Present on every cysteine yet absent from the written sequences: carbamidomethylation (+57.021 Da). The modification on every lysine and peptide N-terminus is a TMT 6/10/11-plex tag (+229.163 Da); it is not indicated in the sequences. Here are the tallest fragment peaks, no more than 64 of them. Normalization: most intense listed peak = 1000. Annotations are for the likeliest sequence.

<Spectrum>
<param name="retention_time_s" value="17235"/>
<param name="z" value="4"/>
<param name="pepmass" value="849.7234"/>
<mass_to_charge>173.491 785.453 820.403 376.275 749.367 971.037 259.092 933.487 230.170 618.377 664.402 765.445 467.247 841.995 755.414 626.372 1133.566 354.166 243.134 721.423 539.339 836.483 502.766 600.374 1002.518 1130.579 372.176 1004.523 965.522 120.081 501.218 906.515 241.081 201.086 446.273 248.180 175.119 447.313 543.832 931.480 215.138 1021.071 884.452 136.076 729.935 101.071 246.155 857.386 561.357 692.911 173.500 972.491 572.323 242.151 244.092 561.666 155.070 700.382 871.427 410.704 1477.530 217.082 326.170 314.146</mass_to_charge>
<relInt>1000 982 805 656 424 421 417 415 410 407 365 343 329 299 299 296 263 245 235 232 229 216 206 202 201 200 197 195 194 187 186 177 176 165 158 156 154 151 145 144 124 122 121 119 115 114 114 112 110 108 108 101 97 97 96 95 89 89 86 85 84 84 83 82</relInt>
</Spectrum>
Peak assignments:
  175.119 y1 +R
  246.155 y2 +A
  446.273 y4 +SL
  931.480 y8
  1002.518 y9 +A
  1130.579 y10 +Q
  543.832 b5++
  600.374 b6++ +L
  664.402 b7++ +Q
  692.911 b8++ +G
  721.423 b9++ +G
  785.453 b10++ +Q
  841.995 b11++ +I
  906.515 b12++ +E
  971.037 b13++ +E
  354.166 int. LEE-H2O
  372.176 int. LEE
  101.071 immonium Q
  230.170 cleaved tag
Plausible peptides: {"KLEEQLQGGQIEEVILQAENELSLAR": 0.99}
Modifications: only the fixed ones | Precursor error: -2.0 ppm | Matched intensity: 33%

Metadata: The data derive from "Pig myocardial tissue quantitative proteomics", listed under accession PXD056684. Organism: Sus scrofa domesticus. Sample details: strain: Large White; material: myocardial tissue. The protease here was trypsin. Spectra were recorded on Orbitrap Fusion using HCD fragmentation.